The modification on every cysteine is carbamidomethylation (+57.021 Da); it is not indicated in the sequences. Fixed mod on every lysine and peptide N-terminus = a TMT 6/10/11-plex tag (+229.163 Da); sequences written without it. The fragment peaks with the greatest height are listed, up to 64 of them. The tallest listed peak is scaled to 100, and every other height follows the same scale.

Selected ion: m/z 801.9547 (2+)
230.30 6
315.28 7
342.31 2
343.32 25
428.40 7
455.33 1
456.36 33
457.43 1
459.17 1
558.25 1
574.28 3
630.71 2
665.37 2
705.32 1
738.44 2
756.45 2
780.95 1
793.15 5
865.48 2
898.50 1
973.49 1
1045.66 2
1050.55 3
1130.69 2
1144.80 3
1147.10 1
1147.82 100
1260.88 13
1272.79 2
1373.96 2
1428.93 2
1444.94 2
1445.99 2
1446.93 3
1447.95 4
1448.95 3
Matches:
1) LIPGQCFVQGVR	0.99
Calculated mass: 1601.8915 Da; Mass error: +2.1 ppm; Bonds covered: 9 of 11; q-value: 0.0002; From protein: DNA mismatch repair protein MutS (PAPYR_760, A0ABQ8UV48); Location: 71-82; Taxon: Paratrimastix pyriformis; Order not shown by the fragments: G4-Q5, G10-V11
Fragment matches: y7 865.48, y9 1050.55, y10 1147.82, y10²⁺ 574.28, y11 1260.88, b1 343.32, b2 456.36, b6 898.50, b7 1045.66, b8 1144.80, b9 1272.79, b11 1428.93, y10-NH3 1130.69, a1 315.28, a2 428.40, precursor-H2O²⁺ 793.15, b2 isotope 457.43

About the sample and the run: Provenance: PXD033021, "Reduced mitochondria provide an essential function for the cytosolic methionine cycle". Sample species: Paratrimastix pyriformis. Conditions of this sample: material: cells; tmt channels: differential centrifugation subcellular fractions (LOPIT). Proteolysis: trypsin. The measurements used Orbitrap Fusion as the mass spectrometer and CID for fragmentation. Fragment m/z values are accurate only to about 0.5.